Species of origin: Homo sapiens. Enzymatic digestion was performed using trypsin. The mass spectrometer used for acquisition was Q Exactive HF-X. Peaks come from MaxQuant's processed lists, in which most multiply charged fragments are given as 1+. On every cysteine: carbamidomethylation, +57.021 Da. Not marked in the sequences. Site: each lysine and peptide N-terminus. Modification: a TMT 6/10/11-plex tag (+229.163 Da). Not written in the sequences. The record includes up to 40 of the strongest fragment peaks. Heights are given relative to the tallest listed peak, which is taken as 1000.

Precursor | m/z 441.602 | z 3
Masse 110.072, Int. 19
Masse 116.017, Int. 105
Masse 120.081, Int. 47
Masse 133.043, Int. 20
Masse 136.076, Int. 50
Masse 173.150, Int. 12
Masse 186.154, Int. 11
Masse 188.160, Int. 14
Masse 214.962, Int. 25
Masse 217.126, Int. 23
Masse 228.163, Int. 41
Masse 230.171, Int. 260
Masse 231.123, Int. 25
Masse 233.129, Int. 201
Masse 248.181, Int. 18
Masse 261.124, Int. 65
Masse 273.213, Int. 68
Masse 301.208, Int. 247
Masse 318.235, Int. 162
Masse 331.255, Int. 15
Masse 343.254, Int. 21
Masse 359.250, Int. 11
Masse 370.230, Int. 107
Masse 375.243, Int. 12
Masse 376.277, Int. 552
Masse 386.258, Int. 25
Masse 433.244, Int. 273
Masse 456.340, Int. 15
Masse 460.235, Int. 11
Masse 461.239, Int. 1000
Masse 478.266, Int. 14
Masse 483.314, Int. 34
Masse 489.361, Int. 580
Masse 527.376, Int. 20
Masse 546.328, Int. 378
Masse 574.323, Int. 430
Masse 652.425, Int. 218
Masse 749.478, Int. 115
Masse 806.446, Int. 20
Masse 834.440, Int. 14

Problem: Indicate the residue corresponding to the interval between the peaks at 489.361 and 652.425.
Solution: That is a gap of 163.064, so it matches tyrosine (Y) (residue mass 163.063).

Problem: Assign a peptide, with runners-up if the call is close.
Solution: ACIPYLK
Probability: 99%
Next best: none in contention

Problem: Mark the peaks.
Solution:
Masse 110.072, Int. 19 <unassigned>
Masse 116.017, Int. 105 <unassigned>
Masse 120.081, Int. 47 <unassigned>
Masse 133.043, Int. 20 <imm C(cam)>
Masse 136.076, Int. 50 <imm Y>
Masse 173.150, Int. 12 <unassigned>
Masse 186.154, Int. 11 <unassigned>
Masse 188.160, Int. 14 <unassigned>
Masse 214.962, Int. 25 <unassigned>
Masse 217.126, Int. 23 <unassigned>
Masse 228.163, Int. 41 <unassigned>
Masse 230.171, Int. 260 <cleaved tag>
Masse 231.123, Int. 25 <unassigned>
Masse 233.129, Int. 201 <int. PY-CO>
Masse 248.181, Int. 18 <unassigned>
Masse 261.124, Int. 65 <int. PY>
Masse 273.213, Int. 68 <a1>
Masse 301.208, Int. 247 <b1>
Masse 318.235, Int. 162 <unassigned>
Masse 331.255, Int. 15 <unassigned>
Masse 343.254, Int. 21 <unassigned>
Masse 359.250, Int. 11 <y1-NH3>
Masse 370.230, Int. 107 <unassigned>
Masse 375.243, Int. 12 <y4²⁺>
Masse 376.277, Int. 552 <y1>
Masse 386.258, Int. 25 <unassigned>
Masse 433.244, Int. 273 <a2>
Masse 456.340, Int. 15 <unassigned>
Masse 460.235, Int. 11 <unassigned>
Masse 461.239, Int. 1000 <b2>
Masse 478.266, Int. 14 <unassigned>
Masse 483.314, Int. 34 <unassigned>
Masse 489.361, Int. 580 <y2>
Masse 527.376, Int. 20 <unassigned>
Masse 546.328, Int. 378 <a3>
Masse 574.323, Int. 430 <b3>
Masse 652.425, Int. 218 <y3>
Masse 749.478, Int. 115 <y4>
Masse 806.446, Int. 20 <a5>
Masse 834.440, Int. 14 <b5>

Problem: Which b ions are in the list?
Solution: b1, b2, b3 and b5.

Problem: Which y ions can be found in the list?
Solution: y1, y2, y3 and y4.